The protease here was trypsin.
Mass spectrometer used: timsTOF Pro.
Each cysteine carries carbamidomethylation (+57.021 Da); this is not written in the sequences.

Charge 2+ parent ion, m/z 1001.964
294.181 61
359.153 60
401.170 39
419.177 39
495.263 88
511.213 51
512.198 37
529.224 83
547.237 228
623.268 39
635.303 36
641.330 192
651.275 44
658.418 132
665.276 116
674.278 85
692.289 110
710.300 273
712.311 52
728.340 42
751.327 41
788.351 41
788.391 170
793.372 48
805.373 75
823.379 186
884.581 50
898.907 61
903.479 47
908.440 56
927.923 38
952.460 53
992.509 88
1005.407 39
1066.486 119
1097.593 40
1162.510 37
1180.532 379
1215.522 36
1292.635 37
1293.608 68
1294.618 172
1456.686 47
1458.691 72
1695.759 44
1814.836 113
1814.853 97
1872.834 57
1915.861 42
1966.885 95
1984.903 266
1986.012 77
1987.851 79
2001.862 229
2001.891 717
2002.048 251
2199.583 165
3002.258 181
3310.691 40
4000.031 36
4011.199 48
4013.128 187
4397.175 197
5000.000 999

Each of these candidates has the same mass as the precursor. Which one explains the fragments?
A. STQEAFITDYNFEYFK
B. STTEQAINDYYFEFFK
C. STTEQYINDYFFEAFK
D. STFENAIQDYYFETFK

C - STTEQYINDYFFEAFK.

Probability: 0.99
What each peak is: {"y2": 294.181, "b4-H2O": 401.170, "b4": 419.177, "b5-H2O": 529.224, "b5": 547.237, "y5": 641.330, "b6-H2O": 692.289, "b6": 710.300, "y6": 788.391, "b7-H2O": 805.373, "b7": 823.379, "y14-H2O²⁺": 898.907, "y8": 1066.486, "y9-H2O": 1162.510, "y9": 1180.532, "b10": 1215.522, "y10": 1293.608, "y11": 1456.686, "y13-H2O": 1695.759, "y14": 1814.836, "y15": 1915.861}